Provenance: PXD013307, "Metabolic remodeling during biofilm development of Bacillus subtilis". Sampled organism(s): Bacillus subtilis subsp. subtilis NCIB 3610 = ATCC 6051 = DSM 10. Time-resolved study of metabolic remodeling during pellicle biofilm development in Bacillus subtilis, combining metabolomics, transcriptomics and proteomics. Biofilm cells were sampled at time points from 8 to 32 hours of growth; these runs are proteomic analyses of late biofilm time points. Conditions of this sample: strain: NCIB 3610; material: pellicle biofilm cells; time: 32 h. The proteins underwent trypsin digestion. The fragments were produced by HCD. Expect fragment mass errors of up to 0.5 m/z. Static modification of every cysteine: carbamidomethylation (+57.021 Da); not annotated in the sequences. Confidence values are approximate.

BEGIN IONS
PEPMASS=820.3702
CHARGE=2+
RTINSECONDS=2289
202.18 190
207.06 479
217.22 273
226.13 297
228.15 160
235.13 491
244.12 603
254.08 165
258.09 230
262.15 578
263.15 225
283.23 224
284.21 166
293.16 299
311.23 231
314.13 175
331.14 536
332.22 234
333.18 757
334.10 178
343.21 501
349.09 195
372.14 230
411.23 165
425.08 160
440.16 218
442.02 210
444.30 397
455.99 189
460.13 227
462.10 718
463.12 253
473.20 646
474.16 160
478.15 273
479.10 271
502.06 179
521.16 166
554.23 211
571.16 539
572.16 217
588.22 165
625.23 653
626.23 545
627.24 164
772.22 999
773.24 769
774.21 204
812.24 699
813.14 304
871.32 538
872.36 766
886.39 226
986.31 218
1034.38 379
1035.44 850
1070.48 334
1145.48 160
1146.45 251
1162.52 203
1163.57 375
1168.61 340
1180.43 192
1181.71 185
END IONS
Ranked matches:
* FSNEQYVFYEADK, near certain
PTMs: none | Chemical formula: C76H102N16O25 | Share of listed intensity explained: 36% | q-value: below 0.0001 | Protein: Putative efflux system component YknX (yknX, O31710) | Taxon: Bacillus subtilis | Order not shown by the fragments: F1-S2, D12-K13
Ions assigned: {"a2+": 207.06, "b2-H2O+": 217.22, "b2+": 235.13, "y2+": 262.15, "b3-H2O+": 331.14, "y3+": 333.18, "b3+": 349.09, "b4-H2O+": 460.13, "y4+": 462.10, "y4+ M+1": 463.12, "b4+": 478.15, "b5-H2O+": 588.22, "y5+": 625.23, "y6+": 772.22, "y7+": 871.32, "y8+": 1034.38, "y9-NH3+": 1145.48, "y9+": 1162.52}